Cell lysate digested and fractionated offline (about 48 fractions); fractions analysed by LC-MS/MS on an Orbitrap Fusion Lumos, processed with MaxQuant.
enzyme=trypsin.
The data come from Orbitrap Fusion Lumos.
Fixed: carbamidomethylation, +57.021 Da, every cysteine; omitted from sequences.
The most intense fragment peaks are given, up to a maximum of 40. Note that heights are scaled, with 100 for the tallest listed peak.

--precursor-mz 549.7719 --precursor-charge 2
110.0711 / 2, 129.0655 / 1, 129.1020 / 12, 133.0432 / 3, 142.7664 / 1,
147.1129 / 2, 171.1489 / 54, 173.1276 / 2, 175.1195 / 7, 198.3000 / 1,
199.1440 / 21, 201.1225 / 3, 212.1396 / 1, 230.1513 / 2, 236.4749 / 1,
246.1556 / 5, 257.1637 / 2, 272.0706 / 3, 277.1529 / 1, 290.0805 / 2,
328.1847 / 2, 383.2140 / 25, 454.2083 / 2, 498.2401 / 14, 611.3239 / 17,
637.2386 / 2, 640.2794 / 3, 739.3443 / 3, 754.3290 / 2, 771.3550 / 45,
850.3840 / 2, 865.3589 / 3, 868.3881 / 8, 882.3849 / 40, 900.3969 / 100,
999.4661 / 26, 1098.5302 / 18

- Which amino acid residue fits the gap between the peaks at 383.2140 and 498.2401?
  Difference 115.0261, in line with aspartate (D) (residue mass 115.0269).

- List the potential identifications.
  VVECLDHAR - very strong, 99%

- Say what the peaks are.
  175.12 y1; 246.16 y2; 383.21 y3; 498.24 y4; 611.32 y5; 771.36 y6; 900.40 y7; 999.47 y8; 199.14 b2; 328.18 b3; 754.33 y6-17; 882.38 y7-18; 171.15 a2; 1098.53 prec; 272.07 int. EC-18; 290.08 int. EC; 110.07 H immonium; 133.04 C(cam) immonium